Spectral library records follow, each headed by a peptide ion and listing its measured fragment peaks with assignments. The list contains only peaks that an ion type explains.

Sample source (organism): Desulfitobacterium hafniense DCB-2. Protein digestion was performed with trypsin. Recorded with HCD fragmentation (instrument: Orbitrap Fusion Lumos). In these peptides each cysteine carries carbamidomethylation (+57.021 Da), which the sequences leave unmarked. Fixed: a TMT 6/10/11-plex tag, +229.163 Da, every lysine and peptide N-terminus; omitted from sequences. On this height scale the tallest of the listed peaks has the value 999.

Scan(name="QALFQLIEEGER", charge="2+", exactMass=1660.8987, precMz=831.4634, mass=[120.082,158.094,175.120,230.172,276.137,330.237,344.159,358.232,361.186,389.221,401.275,429.270,490.230,514.359,542.355,619.273,689.424,732.358,789.488,817.483,822.950,845.443,930.568,956.476,973.502,1043.653,1120.571,1172.695,1233.656,1304.693], abundance=[177,167,613,815,264,452,118,870,616,182,190,770,438,162,814,151,459,135,118,999,123,216,589,106,214,192,570,152,406,752], assignment=["imm(F)","y1-NH3","y1","intact tag","internal FQ","a1","y3-NH3","b1","y3","internal LFQ","a2","b2","y4","a3","b3","y5","b4","y6","a5","b5","parent-NH3(2+)","y7","b6","y8-NH3","y8","b7","y9","b8","y10","y11"])
Est. probability: 99%

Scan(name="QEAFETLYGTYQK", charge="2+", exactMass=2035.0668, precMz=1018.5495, mass=[136.077,230.172,330.237,358.232,376.279,459.281,487.276,504.339,530.317,558.314,667.405,677.388,705.383,768.451,806.431,825.474,834.426,907.480,917.462,935.475,988.536,1030.547,1031.550,1048.559,1211.625,1212.624], abundance=[114,999,150,255,254,117,370,125,80,236,73,84,165,47,61,163,239,55,87,214,122,55,69,82,61,65], assignment=["imm(Y)","intact tag","a1","b1","y1","a2","b2","y2","a3","b3","y3","a4","b4","y4","a5","y5","b5","a6","b6-H2O","b6","y6","b7-H2O","b7-H2O isotope","b7","b8","b8 isotope"])
Est. probability: 99%

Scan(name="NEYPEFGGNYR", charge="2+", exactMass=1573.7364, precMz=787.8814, mass=[120.082,136.077,158.094,175.120,199.109,227.104,230.172,316.221,321.158,338.185,344.216,374.174,435.202,445.265,473.260,602.261,608.329,636.324,696.312,713.342,733.377,834.426,842.382,862.421,922.412,939.438,1102.504,1123.535,1231.549], abundance=[183,407,216,461,138,290,730,232,130,85,611,103,118,525,999,122,283,660,86,413,101,160,101,333,204,617,532,97,174], assignment=["imm(F)","imm(Y)","y1-NH3","y1","internal PE-CO","internal PE","intact tag","a1","y2-NH3","y2","b1","internal PEF","y3-NH3","a2","b2","internal PEFGGN","a3","b3","y6-NH3","y6","b4","a5","y7","b5","y8-NH3","y8","y9","b8","y10"])
Est. probability: 99%